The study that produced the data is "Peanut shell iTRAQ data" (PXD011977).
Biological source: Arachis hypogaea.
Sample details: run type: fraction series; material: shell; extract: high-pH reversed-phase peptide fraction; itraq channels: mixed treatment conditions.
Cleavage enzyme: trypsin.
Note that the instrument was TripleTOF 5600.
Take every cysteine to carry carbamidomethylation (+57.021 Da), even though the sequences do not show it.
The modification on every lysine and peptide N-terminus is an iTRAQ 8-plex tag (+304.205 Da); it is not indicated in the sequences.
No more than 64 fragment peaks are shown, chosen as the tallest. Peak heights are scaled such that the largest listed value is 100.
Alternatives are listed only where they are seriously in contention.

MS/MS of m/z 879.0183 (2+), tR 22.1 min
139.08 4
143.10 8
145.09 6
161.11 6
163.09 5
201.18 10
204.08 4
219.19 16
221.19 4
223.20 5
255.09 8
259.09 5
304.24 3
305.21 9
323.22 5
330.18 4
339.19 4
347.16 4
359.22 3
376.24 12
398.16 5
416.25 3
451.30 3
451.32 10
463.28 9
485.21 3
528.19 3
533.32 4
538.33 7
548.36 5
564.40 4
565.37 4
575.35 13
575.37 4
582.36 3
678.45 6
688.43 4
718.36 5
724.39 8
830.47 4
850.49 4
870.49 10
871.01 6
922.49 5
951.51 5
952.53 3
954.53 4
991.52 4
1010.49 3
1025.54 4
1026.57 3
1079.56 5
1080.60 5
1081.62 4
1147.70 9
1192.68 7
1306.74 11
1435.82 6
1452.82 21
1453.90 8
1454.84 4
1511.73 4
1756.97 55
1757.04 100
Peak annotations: 305.21 [cleaved tag] | 376.24 [b1] | 451.32 [y1] | 463.28 [b2] | 565.37 [y2] | 582.36 [a3] | 678.45 [y3] | 724.39 [b4] | 870.49 [precursor-NH3++] | 951.51 [b6] | 1079.56 [b7] | 1192.68 [b8]
Sequence: ASFNLNQLNK, probability 99%
Theoretical neutral mass: 1756.0093 Da
Mass error: +7.3 ppm
Intensity explained: 17%
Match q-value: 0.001
Measured neutral mass: 1756.022 Da
Residues whose order the peaks leave open: F3-N4, L5-N6